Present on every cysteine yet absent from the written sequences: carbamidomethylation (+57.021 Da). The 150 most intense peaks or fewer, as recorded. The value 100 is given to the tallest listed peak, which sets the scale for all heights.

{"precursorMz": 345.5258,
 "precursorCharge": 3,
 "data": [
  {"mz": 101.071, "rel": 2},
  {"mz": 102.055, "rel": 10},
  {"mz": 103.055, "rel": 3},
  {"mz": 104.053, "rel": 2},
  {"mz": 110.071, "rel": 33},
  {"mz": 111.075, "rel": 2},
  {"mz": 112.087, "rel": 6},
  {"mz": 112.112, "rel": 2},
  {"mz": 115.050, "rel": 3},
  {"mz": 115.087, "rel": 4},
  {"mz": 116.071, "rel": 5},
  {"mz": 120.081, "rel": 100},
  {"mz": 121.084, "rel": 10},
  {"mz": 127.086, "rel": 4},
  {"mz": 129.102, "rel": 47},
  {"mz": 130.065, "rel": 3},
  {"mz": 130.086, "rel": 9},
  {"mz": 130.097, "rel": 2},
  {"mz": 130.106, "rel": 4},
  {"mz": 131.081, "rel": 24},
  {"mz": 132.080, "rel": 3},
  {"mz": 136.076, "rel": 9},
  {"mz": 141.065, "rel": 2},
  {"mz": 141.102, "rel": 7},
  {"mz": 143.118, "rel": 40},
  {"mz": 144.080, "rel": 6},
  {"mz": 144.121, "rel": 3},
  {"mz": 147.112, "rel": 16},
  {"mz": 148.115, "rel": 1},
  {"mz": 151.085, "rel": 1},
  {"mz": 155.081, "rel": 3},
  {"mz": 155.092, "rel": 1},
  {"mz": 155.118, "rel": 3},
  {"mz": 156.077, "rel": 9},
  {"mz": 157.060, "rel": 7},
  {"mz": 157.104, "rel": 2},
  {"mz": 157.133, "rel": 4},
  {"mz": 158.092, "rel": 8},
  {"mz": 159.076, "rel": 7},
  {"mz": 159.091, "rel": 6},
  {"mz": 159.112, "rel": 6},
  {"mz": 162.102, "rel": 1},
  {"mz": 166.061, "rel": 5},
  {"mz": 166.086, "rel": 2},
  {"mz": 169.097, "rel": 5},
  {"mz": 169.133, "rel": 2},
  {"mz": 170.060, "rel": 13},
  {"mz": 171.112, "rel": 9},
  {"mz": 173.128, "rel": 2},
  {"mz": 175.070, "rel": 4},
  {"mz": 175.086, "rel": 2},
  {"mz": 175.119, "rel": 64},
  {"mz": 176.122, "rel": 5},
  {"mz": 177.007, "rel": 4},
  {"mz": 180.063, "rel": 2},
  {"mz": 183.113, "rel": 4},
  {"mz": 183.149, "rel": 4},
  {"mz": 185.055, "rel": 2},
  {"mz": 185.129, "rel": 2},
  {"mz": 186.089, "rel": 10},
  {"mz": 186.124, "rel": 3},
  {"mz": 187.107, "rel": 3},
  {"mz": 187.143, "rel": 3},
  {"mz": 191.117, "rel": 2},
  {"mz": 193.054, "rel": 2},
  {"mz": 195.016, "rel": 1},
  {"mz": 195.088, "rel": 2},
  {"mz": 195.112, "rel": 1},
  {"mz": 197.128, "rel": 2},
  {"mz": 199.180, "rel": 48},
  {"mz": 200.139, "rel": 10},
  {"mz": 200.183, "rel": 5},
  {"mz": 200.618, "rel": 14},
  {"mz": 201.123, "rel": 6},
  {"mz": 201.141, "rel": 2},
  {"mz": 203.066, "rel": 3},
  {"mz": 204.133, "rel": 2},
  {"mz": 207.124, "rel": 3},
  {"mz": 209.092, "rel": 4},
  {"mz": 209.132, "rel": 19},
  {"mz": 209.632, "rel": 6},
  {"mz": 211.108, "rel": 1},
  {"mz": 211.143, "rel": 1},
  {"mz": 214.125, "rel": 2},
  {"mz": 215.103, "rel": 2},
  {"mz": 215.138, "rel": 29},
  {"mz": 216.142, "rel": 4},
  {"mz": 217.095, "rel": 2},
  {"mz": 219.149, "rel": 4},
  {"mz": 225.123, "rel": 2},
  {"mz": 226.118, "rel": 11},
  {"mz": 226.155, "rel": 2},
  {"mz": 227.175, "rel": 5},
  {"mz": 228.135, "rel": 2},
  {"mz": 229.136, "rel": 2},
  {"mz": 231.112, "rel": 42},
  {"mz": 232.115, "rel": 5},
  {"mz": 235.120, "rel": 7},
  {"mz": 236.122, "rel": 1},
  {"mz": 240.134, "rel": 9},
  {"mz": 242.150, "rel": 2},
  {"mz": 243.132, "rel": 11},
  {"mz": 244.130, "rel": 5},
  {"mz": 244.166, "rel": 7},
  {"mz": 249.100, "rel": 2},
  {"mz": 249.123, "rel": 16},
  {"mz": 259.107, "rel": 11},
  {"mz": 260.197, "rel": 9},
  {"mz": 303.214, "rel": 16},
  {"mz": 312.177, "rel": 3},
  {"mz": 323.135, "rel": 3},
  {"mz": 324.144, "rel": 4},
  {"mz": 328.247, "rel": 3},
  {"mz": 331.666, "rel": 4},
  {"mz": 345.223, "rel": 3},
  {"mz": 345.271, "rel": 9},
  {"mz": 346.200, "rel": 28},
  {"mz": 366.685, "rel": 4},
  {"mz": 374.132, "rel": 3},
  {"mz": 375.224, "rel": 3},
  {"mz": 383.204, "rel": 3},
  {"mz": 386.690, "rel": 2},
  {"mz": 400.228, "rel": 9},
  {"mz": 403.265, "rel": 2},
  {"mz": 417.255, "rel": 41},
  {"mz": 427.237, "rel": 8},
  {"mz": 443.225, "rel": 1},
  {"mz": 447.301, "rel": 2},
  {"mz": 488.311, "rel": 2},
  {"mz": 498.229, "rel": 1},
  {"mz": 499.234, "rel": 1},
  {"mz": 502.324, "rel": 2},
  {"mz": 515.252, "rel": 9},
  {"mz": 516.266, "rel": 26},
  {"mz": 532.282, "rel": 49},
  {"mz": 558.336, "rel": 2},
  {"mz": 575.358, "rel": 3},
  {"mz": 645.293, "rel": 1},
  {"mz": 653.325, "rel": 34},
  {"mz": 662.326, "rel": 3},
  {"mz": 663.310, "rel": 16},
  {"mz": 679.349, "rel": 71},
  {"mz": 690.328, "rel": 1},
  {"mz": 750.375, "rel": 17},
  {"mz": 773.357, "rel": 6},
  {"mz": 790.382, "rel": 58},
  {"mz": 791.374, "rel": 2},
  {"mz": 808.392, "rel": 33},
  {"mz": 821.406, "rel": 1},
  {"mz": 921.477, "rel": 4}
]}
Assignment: LIEFDNKR
Est. probability: 85%
Next best: ILEFDNKR (confidence 15%)
Modifications: none; Molecular formula: C46H75N13O14; Theoretical neutral mass: 1033.5556 Da; Error: -0.1 ppm; Residues the ladder does not order: none
What each peak is, assuming the first:
ion	m/z
Imm-F	120.08
y5	679.35
y1	175.12
y6-18	790.38
y4	532.28
a2	199.18
y3	417.26
y6	808.39
int. IE-28	215.14
y3(2+)	209.13
y2	303.21
y3-17(2+)	200.62
int. IE	243.13
Imm-F 13C	121.08
Imm-E	102.06
y3-17	400.23
y4-17	515.25
y1-17	158.09
Imm-R-17	112.09
y3(2+) 13C	209.63
a2 13C	200.18
b2	227.18
y1 13C	176.12
y5-17(2+)	331.67
int. IE-28 13C	216.14
y7	921.48
y5-17	662.33
y6-17	791.37
int. IE-18	225.12

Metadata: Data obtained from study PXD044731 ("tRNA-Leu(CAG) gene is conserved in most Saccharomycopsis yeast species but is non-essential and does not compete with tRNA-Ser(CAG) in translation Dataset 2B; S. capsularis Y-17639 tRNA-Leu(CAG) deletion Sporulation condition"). The sample was taken from Saccharomycopsis capsularis. Proteins were proteolysed with trypsin. Instrument | Q Exactive. Processing: isotope clusters collapsed and converted to charge 1; other peaks left as measured.